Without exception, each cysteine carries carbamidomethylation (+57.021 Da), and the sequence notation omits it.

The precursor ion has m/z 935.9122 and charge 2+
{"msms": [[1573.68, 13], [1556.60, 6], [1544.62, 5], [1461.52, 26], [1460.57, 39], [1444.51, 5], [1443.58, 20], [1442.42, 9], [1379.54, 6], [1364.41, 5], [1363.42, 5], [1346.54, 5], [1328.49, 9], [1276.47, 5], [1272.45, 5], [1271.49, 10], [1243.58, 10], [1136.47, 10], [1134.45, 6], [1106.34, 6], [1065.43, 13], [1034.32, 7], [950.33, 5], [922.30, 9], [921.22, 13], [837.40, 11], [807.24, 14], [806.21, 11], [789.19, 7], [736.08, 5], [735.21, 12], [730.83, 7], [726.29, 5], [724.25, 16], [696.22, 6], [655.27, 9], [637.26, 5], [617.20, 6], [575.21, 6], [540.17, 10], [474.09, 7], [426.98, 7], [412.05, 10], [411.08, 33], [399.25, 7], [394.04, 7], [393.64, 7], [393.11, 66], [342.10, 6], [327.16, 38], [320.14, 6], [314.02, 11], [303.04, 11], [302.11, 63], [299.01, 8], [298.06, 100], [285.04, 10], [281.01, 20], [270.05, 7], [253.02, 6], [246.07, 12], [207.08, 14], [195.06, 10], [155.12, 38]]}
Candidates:
  HCLPSELLDACTFHGN, probability 0.98
Formula: C79H119N23O26S2
Error: -2.1 ppm
Bond coverage: 12 of 15
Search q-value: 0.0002
Stretches of unproven order: H1-C2, H14-N16
Assigned peaks: 270.05 is a2, 281.01 is b2-17, 298.06 is b2, 327.16 is y3, 393.11 is b3-18, 411.08 is b3, 412.05 is b3 iso1, 474.09 is y4, 575.21 is y5, 696.22 is a6, 724.25 is b6, 730.83 is y13^2+, 735.21 is y6, 736.08 is y6 iso1, 789.19 is y7-17, 806.21 is y7, 837.40 is b7, 921.22 is y8, 922.30 is y8 iso1, 950.33 is b8, 1034.32 is y9, 1065.43 is b9, 1136.47 is b10, 1276.47 is y11, 1346.54 is y12-17, 1363.42 is y12, 1364.41 is y12 iso1, 1379.54 is b12-18, 1443.58 is y13-17, 1444.51 is y13-17 iso1, 1460.57 is y13, 1461.52 is y13 iso1, 1544.62 is b13, 1556.60 is y14-17, 1573.68 is y14

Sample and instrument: The protease here was trypsin. Acquired with HCD fragmentation. Fragment tolerance: 0.5 m/z.